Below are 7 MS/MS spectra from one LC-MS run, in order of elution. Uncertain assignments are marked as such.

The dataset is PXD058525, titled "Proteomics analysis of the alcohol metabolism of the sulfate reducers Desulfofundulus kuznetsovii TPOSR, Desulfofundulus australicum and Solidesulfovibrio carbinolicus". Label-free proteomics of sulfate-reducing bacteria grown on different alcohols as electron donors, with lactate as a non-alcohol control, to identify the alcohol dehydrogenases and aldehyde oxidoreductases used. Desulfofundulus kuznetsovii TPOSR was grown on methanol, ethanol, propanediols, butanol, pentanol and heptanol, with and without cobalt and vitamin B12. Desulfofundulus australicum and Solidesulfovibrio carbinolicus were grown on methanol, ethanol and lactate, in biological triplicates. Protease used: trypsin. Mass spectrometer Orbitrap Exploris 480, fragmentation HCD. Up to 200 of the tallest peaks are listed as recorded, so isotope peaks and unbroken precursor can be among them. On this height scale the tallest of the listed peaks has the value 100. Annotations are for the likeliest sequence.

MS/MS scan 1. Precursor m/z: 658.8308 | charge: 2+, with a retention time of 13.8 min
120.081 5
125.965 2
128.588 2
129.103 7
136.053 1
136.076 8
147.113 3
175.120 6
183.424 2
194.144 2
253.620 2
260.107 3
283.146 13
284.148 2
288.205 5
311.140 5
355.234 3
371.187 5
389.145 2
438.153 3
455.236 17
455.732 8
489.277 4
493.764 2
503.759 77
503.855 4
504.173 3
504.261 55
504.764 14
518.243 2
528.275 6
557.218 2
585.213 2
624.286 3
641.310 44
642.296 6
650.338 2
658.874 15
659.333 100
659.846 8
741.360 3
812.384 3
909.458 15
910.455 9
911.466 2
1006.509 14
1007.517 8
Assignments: 175.120 (y1 +R); 489.277 (y4 +NLS); 741.360 (y6 +HD); 371.187 (y6++); 909.458 (y8 +PA); 455.236 (y8++); 1006.509 (y9 +P); 503.759 (y9++); 311.140 (b2 +FY); 283.146 (a2); 120.081 (F immonium); 136.076 (Y immonium); 284.148 (a2 M+1); 504.261 (y9++ M+1); 504.764 (y9++ M+2); 910.455 (y8 M+1); 911.466 (y8 M+2); 1007.517 (y9 M+1)
Putative IDs:
- FYPPAHDNLSR, 70%

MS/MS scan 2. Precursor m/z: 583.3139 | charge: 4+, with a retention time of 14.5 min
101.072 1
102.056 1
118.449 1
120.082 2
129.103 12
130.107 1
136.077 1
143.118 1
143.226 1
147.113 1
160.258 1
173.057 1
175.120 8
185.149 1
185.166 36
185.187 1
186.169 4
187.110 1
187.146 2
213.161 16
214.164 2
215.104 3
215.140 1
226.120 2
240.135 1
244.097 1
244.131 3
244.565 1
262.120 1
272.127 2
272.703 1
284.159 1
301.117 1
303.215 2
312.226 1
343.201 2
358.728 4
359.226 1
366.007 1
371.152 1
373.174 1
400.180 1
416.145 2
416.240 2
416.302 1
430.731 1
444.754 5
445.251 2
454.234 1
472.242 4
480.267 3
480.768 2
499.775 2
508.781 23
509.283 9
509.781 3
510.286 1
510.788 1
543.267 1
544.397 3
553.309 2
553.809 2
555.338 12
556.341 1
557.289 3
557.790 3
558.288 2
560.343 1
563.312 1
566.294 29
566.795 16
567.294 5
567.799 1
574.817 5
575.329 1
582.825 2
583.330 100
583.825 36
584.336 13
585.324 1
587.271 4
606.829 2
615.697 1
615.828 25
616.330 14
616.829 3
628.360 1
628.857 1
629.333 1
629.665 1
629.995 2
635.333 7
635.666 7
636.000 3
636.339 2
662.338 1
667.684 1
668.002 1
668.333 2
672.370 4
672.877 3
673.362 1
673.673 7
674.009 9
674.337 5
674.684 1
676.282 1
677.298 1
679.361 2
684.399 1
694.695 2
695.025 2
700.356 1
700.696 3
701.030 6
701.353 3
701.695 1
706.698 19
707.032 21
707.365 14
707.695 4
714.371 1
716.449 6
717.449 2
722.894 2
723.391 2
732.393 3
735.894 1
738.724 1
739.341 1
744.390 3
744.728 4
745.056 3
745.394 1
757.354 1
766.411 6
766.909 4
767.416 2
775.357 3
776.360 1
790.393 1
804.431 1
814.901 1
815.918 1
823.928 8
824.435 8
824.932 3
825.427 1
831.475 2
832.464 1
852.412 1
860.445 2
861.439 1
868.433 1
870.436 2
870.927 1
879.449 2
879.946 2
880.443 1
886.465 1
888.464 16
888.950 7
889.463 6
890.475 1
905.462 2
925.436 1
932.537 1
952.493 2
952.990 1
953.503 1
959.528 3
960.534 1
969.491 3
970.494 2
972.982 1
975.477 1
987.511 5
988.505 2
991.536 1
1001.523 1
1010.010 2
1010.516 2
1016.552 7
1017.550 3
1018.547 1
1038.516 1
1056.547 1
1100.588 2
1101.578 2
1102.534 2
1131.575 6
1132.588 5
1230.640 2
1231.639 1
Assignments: no assignments
Putative IDs: no peptide assigned

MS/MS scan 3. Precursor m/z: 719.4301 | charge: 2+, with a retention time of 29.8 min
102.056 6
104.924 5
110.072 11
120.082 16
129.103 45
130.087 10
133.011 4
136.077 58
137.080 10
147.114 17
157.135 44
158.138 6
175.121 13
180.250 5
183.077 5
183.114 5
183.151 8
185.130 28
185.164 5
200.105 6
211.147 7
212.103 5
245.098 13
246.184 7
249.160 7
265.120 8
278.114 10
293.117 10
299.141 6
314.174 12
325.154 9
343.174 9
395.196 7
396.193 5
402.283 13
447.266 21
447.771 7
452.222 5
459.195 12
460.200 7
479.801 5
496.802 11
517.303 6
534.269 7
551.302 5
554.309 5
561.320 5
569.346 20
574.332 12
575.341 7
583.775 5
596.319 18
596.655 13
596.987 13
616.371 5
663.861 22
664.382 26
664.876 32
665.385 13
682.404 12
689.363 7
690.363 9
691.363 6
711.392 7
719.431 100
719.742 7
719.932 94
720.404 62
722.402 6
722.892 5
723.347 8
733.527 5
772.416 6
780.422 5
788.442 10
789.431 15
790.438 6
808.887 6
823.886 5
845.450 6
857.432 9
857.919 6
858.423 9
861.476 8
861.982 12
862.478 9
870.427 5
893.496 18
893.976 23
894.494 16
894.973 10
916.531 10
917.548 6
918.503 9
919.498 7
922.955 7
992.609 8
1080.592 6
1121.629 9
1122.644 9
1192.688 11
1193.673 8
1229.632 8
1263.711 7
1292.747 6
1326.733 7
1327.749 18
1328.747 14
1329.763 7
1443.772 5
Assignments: 147.114 (y1 +K); 246.184 (y2 +V); 343.174 (b3 +RAD); 569.346 (b5 +LI); 780.422 (b7 +PN); 447.266 (b8++ +L); 992.609 (b9 +V); 496.802 (b9++); 1121.629 (b10 +E); 561.320 (b10++); 1192.688 (b11 +A); 129.103 (y1-H2O); 130.087 (y1-NH3); 1193.673 (y11-NH3); 1263.711 (y12-H2O); 719.431 (parent++); 102.056 (E immonium); 447.771 (b8++ M+1); 719.932 (parent++ M+1)
Putative IDs:
- RADLIPNLVEAVK, 80%
Likely interfering peptide: ALEYLGYYNPM[Oxidation]VDPAEIKVDGDKVR (4+), giving 175.121 (y1); 185.130 (b2); 314.174 (b3); 402.283 (y3); 574.332 (y5); 689.363 (y6); 916.531 (y8)

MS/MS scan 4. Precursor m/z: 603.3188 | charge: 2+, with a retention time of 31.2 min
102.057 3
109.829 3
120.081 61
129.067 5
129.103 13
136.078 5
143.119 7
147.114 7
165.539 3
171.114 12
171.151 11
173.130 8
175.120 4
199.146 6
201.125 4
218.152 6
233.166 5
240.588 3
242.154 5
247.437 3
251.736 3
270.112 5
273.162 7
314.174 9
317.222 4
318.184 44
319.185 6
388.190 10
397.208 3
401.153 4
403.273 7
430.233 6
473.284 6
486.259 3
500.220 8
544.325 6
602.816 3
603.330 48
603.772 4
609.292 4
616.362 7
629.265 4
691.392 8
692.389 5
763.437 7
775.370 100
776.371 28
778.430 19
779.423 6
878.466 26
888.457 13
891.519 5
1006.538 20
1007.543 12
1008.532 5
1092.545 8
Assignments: 147.114 (y1 +K); 775.370 (y7); 388.190 (y7++); 888.457 (y8 +L); 1092.545 (y10 +GF); 171.114 (b2 +LG); 318.184 (b3 +F); 129.103 (y1-H2O); 143.119 (a2); 270.112 (internal PGD); 401.153 (internal PGDM); 500.220 (internal PGDMV); 629.265 (internal PGDMVE); 102.057 (E immonium); 120.081 (F immonium); 319.185 (b3 M+1); 776.371 (y7 M+1)
Putative IDs:
- LGFLPGDMVEK, 80%

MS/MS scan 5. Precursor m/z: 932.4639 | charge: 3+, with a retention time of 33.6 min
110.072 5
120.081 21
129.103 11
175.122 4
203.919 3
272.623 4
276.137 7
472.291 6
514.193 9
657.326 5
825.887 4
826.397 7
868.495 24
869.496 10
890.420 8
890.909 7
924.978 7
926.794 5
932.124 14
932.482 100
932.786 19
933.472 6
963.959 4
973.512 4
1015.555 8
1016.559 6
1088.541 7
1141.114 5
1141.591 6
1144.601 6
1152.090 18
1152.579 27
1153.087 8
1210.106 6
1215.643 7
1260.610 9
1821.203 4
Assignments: no assignments
Putative IDs: not identified

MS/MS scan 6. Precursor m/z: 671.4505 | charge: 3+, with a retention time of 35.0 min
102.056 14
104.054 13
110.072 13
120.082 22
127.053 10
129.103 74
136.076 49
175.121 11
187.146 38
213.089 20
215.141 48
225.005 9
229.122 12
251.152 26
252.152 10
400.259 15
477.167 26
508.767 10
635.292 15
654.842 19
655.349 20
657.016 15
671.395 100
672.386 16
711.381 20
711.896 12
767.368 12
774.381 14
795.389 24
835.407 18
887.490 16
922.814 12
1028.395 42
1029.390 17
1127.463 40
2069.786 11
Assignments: no assignments
Putative IDs: no reliable match

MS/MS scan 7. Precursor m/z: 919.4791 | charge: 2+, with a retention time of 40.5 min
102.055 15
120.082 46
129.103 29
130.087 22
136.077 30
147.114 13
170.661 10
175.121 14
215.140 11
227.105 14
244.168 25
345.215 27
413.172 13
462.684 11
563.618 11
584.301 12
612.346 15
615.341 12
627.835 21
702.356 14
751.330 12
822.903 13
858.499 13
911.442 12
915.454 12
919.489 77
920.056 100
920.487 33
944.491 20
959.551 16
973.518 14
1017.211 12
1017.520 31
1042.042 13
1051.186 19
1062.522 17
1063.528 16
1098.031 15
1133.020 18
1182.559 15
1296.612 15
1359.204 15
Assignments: no assignments
Putative IDs: unknown